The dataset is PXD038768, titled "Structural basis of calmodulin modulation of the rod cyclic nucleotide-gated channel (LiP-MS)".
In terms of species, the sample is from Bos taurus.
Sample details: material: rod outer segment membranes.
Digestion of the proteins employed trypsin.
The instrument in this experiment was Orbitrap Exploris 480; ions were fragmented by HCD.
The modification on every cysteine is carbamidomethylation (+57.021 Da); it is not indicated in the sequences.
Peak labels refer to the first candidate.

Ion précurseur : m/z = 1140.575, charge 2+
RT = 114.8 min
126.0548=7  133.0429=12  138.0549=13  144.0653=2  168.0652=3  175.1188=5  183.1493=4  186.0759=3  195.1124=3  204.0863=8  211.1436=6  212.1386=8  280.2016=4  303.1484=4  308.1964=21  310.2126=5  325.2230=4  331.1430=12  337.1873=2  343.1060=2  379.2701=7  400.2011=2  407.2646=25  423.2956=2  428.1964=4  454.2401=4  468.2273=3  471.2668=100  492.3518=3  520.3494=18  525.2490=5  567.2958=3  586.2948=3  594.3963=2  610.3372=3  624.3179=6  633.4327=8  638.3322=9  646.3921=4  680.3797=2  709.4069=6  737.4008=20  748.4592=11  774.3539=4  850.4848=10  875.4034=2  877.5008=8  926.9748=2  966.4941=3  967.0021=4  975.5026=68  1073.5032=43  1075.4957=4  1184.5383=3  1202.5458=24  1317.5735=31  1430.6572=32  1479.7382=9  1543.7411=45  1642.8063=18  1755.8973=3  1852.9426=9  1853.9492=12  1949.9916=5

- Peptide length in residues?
  The peptide has 21 residues.

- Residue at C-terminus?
  Residue: arginine (R).

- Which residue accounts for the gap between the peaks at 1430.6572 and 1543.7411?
  The spacing of 113.0839 matches leucine or isoleucine (L/I), whose residue mass is 113.0841.

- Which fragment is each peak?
  133.0429: imm C(cam)
175.1188: y1
183.1493: internal PL-CO
195.1124: internal PP
211.1436: internal PL
303.1484: a3
308.1964: internal PPL
310.2126: internal PLV
331.1430: b3
400.2011: a4
407.2646: internal PPLV
423.2956: internal PLVL
428.1964: b4
454.2401: y4-NH3
468.2273: internal CPPL
471.2668: y4
520.3494: internal PPLVL
525.2490: b5
586.2948: y5
610.3372: a6
633.4327: internal PPLVLL
638.3322: b6
709.4069: a7
737.4008: b7
774.3539: y7
850.4848: b8
875.4034: y8
926.9748: y17^2
966.4941: y18-H2O^2
967.0021: y18-H2O^2+i
975.5026: y18^2
1073.5032: y10
1184.5383: y11-H2O
1202.5458: y11
1317.5735: y12
1430.6572: y13
1543.7411: y14
1642.8063: y15
1755.8973: y16
1852.9426: y17
1853.9492: y17+i
1949.9916: y18

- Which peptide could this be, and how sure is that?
  IGCPPLVLLDEPTTGMDPQAR, 0.99

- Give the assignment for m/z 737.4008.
  m/z 737.4008, ion b7, the first 7 residues (IGCPPLV), charge 1+.